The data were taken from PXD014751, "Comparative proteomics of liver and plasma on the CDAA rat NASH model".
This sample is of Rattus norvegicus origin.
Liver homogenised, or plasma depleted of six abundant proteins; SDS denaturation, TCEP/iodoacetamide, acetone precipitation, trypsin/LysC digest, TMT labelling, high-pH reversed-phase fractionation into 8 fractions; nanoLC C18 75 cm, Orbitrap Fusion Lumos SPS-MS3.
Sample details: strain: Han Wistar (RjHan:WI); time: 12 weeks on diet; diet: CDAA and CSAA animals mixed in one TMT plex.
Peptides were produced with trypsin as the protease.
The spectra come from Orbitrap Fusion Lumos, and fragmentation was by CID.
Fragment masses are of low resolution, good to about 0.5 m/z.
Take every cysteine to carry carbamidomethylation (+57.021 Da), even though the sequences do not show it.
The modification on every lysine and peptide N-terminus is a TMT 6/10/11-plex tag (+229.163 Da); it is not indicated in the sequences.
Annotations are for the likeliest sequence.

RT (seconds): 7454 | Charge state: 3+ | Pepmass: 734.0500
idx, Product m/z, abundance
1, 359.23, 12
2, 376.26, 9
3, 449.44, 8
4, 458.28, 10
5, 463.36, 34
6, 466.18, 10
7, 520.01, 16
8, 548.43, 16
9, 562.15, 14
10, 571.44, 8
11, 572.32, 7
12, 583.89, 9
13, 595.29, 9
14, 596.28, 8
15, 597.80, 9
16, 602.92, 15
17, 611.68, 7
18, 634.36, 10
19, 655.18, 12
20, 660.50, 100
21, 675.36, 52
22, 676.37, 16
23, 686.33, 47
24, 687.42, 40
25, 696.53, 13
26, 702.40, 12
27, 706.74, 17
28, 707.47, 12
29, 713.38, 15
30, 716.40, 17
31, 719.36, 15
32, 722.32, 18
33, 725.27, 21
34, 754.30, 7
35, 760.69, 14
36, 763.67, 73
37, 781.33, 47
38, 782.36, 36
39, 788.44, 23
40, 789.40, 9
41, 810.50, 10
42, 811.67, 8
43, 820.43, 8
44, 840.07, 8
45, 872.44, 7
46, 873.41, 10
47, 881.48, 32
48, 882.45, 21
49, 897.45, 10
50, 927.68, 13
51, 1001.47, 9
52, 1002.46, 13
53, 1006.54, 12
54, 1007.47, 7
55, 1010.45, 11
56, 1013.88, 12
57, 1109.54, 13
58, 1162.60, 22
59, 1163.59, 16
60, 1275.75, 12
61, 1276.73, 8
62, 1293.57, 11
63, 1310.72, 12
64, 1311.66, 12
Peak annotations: {"y6": 676.37, "y9 +NES": 1006.54, "y11 +GV": 1162.60, "y12 +L": 1275.75, "y13^2+ +H": 706.74, "y14^2+ +I": 763.67, "b4": 675.36, "b5 +I": 788.44, "b6^2+ +H": 463.36, "b7^2+ +L": 520.01, "b8^2+ +G": 548.43, "b9^2+ +V": 597.80, "b10^2+ +N": 655.18, "b11^2+ +E": 719.36, "b15^2+": 927.68, "b17^2+ +TA": 1013.88, "b13-H2O^2+": 810.50, "b5 isotope": 789.40, "y9 isotope": 1007.47, "y11 isotope": 1163.59, "y12 isotope": 1276.73}
Best candidate: TTQDIHLGVNESLTDTAR (99%)
Modified residues: only the fixed ones
Elemental formula: C89[13C]4H155N26[15N]O34
Share of listed intensity explained: 36%
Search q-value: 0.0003
Protein match: Ornithine transcarbamylase, mitochondrial (Otc, P00481)
Organism: Rattus norvegicus
Precursor neutral mass: 2199.128 Da
Cleavage: one end was not made by the enzyme
Order not shown by the fragments: T1-D4, L13-D15, T16-A17